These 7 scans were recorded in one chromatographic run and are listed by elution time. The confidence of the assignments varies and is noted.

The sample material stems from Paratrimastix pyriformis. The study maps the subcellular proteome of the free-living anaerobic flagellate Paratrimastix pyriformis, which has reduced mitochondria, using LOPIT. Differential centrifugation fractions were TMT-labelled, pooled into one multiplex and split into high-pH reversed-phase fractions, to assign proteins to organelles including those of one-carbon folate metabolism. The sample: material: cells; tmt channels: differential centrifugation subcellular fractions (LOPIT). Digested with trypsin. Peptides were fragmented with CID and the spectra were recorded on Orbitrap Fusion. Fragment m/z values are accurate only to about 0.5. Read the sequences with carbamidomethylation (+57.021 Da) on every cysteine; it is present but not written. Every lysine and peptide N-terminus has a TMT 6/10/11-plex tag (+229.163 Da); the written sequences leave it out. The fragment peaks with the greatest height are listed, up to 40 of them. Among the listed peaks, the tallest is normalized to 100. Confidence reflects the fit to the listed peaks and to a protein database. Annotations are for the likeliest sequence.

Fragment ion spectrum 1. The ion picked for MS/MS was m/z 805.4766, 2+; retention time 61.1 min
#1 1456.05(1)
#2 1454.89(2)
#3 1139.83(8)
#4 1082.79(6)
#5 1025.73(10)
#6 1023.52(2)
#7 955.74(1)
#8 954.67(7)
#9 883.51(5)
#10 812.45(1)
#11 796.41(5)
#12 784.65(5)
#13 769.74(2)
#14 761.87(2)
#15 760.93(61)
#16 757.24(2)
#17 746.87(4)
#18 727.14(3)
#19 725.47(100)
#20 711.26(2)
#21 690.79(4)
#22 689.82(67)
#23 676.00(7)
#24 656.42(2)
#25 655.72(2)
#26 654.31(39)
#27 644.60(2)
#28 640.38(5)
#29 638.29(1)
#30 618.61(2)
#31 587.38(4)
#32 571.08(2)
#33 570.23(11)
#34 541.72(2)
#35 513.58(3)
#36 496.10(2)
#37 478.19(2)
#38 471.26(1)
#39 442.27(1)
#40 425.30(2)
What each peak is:
b7 2+: 513.58
b9 2+: 570.23
b1: 587.38
b2: 644.60
b11 2+: 654.31
b12 2+: 689.82
b13 2+: 725.47
b14 2+: 760.93
a4: 784.65
parent-H2O 2+: 796.41
b5: 883.51
b6: 954.67
b6 iso1: 955.74
b7: 1025.73
b8: 1082.79
b9: 1139.83
Assignment: KGPAAAAGGPAAAAA
Assignment confidence: 99%
Calculated monoisotopic mass: 1608.9353 Da | Protein: Narbonolide/10-deoxymethynolide synthase PikA1 (PAPYR_8948, A0ABQ8U9J5)

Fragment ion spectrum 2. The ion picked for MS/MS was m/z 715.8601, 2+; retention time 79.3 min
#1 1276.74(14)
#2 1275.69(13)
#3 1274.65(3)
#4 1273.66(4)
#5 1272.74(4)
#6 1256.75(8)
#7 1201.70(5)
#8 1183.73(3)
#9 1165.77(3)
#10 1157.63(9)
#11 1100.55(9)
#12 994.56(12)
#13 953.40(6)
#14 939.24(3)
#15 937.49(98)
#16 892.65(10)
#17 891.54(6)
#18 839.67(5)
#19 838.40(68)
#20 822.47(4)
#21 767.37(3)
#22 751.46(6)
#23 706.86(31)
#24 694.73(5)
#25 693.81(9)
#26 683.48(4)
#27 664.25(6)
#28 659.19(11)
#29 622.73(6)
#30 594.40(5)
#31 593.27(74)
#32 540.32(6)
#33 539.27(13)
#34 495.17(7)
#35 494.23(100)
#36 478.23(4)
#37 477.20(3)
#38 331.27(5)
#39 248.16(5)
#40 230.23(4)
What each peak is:
b1: 331.27
b2: 478.23
y4: 494.23
y4 iso1: 495.17
b3: 593.27
b3 iso1: 594.40
b4: 664.25
parent-H2O 2+: 706.86
b5: 751.46
y7: 767.37
b6: 822.47
y8: 838.40
b7: 937.49
y9: 953.40
b8: 994.56
y10: 1100.55
b9: 1157.63
b10: 1256.75
Assignment: TFDASAN[+0.9840]GYVR
Assignment confidence: 99%
Calculated monoisotopic mass: 1429.7040 Da | Protein: Narbonolide/10-deoxymethynolide synthase PikA1 (PAPYR_8948, A0ABQ8U9J5)

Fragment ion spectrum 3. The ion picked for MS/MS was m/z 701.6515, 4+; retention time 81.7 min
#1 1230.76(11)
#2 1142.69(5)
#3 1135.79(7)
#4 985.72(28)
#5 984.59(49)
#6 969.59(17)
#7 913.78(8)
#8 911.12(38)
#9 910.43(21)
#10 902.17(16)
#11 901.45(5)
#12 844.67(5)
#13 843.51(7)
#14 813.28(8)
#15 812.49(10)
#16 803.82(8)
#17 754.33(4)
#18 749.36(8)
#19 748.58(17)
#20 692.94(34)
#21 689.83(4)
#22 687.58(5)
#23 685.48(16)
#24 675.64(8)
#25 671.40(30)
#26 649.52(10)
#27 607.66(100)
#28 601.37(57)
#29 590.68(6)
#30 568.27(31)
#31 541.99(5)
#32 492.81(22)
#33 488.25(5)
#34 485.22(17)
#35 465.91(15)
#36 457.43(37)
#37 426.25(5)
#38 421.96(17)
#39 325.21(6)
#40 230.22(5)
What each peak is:
b5 2+: 421.96
b6 2+: 457.43
b7 2+: 492.81
y7 2+ or y13-H2O 3+: 601.37
y13 3+: 607.66
y8 2+: 649.52
a4: 685.48
y10 2+: 748.58
y11 2+: 812.49
y6: 843.51
y6 iso1: 844.67
y13 2+: 910.43
b7: 984.59
b7 iso1: 985.72
Assignment: EEPQEAAPVQTPPKPVAAEK
Assignment confidence: 90%
Calculated monoisotopic mass: 2802.5736 Da | Protein: Hyaluronan/mRNA-binding protein domain-containing protein (PAPYR_10430, A0ABQ8U5Z8)

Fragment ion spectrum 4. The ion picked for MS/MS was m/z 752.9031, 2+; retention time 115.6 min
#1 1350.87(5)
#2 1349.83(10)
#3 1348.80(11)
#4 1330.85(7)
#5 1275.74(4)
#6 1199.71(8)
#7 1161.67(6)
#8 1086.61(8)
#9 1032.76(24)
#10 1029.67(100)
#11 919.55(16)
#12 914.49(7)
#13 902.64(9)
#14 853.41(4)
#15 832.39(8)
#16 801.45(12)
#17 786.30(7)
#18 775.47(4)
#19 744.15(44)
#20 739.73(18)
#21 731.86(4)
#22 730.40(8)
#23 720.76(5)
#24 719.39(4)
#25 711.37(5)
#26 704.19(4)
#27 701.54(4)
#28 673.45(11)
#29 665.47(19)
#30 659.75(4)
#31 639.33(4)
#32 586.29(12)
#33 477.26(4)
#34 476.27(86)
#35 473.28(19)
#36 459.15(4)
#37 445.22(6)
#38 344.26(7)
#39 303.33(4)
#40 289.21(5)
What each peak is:
y2-NH3: 289.21
b1: 344.26
a2: 445.22
b2: 473.28
y4: 476.27
y4 iso1: 477.26
b3: 586.29
b4: 673.45
b5: 730.40
parent-H2O 2+: 744.15
y7: 775.47
b6: 801.45
y8: 832.39
b7: 914.49
y9: 919.55
b8: 1029.67
y10: 1032.76
b9: 1086.61
y11: 1161.67
b10: 1199.71
b11: 1330.85
Assignment: NELSGALN[+0.9840]GLMR
Assignment confidence: 99%
Calculated monoisotopic mass: 1503.7918 Da | Protein: threonine--tRNA ligase (PAPYR_30, A0ABQ8UUP6)

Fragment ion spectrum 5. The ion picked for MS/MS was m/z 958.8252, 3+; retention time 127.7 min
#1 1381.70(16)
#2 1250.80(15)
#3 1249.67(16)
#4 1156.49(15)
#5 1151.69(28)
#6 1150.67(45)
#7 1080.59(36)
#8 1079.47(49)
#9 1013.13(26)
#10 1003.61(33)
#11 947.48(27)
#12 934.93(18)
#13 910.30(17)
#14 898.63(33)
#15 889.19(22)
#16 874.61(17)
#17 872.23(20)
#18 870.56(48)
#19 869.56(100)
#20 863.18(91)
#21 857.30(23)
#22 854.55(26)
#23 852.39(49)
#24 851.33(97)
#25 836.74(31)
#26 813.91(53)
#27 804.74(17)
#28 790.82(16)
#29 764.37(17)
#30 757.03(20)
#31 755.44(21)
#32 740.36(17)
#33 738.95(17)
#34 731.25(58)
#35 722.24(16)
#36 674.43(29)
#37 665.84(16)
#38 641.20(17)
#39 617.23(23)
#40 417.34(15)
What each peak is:
y3: 417.34
y5: 617.23
b4: 641.20
b12-H2O 2+: 731.25
b12 2+: 740.36
b5 or y13 2+: 755.44
y6: 764.37
b13 2+: 813.91
y7: 851.33
y7 iso1: 852.39
y15 2+ or b14 2+: 863.18
b6: 869.56
b6 iso1: 870.56
b15 2+: 898.63
y8-NH3 or b16-H2O 2+: 947.48
y18 2+: 1003.61
y9: 1079.47
y9 iso1: 1080.59
y10 or b9: 1150.67
y11: 1249.67
y11 iso1: 1250.80
Assignment: SPQVNNPPSNTLFVAN[+0.9840]LSFEANQR
Assignment confidence: 80%

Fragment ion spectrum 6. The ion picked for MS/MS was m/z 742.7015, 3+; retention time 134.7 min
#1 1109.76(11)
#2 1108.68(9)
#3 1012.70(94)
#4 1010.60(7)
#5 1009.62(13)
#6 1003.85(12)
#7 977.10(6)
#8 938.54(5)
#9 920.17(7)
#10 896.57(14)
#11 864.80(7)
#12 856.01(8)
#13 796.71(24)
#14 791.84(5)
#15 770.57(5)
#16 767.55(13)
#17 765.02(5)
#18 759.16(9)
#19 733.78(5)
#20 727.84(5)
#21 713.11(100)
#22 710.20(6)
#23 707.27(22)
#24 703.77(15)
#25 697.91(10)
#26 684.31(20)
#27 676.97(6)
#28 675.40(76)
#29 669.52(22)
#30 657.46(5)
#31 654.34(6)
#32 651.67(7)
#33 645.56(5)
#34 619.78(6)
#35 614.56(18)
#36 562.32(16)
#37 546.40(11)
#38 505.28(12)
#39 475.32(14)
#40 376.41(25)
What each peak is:
b4: 654.34
b10-H2O 2+: 675.40
b10 2+: 684.31
b11 2+: 727.84
b5: 767.55
b13 2+: 856.01
b6: 896.57
b14 2+: 920.17
b15 2+: 977.10
b16-H2O 2+: 1003.85
b7: 1009.62
b7 iso1: 1010.60
b16 2+: 1012.70
Assignment: GYGFIELNDESQQQNAIA
Assignment confidence: 60%

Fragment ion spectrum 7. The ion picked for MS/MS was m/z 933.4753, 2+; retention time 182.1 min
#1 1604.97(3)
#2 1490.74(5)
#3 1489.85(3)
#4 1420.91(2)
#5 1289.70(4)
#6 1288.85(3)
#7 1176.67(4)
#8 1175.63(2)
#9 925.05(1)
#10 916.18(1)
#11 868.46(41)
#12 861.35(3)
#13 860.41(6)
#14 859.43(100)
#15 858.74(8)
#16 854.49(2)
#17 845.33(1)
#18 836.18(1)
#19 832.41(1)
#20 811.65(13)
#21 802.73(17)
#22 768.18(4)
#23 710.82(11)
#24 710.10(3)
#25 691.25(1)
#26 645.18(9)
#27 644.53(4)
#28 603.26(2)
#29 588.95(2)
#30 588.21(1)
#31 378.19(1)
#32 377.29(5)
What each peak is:
b1: 377.29
b1 iso1: 378.19
b5: 832.41
b8: 1175.63
b9: 1288.85
y13: 1489.85
b12-NH3: 1604.97
Assignment: FPETQDDLLMDSIL
Assignment confidence: 90%
Calculated monoisotopic mass: 1864.9331 Da | Protein: Ribosome production factor 1 (PAPYR_6219, A0ABQ8UI52)